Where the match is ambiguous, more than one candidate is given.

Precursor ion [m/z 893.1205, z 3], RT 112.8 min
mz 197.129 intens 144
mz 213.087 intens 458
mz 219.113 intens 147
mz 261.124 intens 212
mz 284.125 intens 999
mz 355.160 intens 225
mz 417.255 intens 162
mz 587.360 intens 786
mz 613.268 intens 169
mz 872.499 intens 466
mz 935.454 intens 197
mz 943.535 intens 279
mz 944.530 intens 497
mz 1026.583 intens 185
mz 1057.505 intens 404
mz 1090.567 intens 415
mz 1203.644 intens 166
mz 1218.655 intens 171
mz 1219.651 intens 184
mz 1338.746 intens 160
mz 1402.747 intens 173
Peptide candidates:
1. APDASGNPYLAFAAQLM[Oxidation]AGLDGIKNR (45%)
2. APDASGNPYLAFAAQLM[Oxidation]AGIDGIKNR (45%)
Neutral mass: 2676.340 Da
Interpreted peaks, assuming the first:
ion	m/z
internal-PD	213.087
internal-AF	219.113
internal-PY	261.124
b3+	284.125
b4+	355.160
y3+	417.255
y5+	587.360
b7+	613.268
y8+	872.499
y9+	943.535
b11+	1057.505
y10+	1090.567
y11+	1203.644
y13-CH4SO+	1338.746
y13+	1402.747

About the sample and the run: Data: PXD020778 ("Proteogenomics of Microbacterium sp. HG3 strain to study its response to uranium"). Sample organism: Microbacterium sp. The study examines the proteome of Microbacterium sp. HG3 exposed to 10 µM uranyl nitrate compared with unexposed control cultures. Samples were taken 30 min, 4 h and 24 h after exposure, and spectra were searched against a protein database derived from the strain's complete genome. Recorded for this sample: strain: HG3. Proteins were subjected to digestion with trypsin. Tandem mass spectra were obtained on Q Exactive HF.